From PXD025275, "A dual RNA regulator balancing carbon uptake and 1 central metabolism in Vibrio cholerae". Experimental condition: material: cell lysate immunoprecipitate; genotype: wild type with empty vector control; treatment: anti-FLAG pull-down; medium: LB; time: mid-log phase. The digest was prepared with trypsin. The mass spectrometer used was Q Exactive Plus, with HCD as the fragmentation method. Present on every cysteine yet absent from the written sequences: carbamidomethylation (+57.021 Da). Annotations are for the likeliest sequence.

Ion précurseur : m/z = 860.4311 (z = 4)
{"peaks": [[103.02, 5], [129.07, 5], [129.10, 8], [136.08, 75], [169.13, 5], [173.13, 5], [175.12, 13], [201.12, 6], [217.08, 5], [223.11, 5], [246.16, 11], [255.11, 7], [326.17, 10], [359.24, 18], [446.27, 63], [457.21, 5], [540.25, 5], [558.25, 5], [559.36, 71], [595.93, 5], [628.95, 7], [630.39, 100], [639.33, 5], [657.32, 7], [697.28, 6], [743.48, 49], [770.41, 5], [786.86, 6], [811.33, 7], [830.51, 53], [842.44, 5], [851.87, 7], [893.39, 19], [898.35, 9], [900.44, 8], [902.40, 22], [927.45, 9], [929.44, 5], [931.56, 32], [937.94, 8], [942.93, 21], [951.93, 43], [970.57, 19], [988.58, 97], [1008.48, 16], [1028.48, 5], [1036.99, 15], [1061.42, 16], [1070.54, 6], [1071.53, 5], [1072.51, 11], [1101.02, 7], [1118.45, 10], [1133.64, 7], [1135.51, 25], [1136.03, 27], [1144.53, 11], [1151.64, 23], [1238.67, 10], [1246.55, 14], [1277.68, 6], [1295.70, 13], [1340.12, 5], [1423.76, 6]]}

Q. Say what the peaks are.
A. y1 +R at 175.12 | y2 +A at 246.16 | y3 +L at 359.24 | y4 +S at 446.27 | y5 +I at 559.36 | y6 +A at 630.39 | y7 +L at 743.48 | y8 +S at 830.51 | y9 +T at 931.56 | y10 +G at 988.58 | y11 +Y at 1151.64 | y12 +S at 1238.67 | y13 +G at 1295.70 | y15 +GA at 1423.76 | b2 +SE at 217.08 | b6 at 697.28 | b7 +N at 811.33 | b8 +S at 898.35 | b9 +Y at 1061.42 | b10 +G at 1118.45 | b11 +K at 1246.55 | b15 2+ at 851.87 | b16 2+ +T at 902.40 | b17 2+ +V at 951.93 | b18 2+ +I at 1008.48 | b19 2+ +G at 1036.99 | b20 2+ +A at 1072.51 | b21 2+ +G at 1101.02 | b22 2+ +S at 1144.53 | y10-H2O at 970.57 | y11-H2O at 1133.64 | y13-H2O at 1277.68 | b16-H2O 2+ at 893.39 | b17-H2O 2+ at 942.93 | b19-NH3 2+ at 1028.48 | b22-NH3 2+ at 1136.03 | GA internal at 129.07 | TV-CO internal at 173.13 | TV internal at 201.12 | PVE internal at 326.17 | PVEM internal at 457.21 | PVEMT internal at 558.25 | PVEMTV internal at 657.32 | imm. Y at 136.08

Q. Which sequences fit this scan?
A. SETQNHNSYGKPVEMTVIGAGSYGTSLAISLAR (confidence 0.99)

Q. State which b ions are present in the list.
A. b2, b6, b7, b8, b9, b10, b11, b15, b16, b17, b18, b19, b20, b21 and b22.

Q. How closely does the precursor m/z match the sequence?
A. Calculation gives m/z 860.4294, hence an error of +2.0 ppm.

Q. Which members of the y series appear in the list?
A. y1, y2, y3, y4, y5, y6, y7, y8, y9, y10, y11, y12, y13 and y15.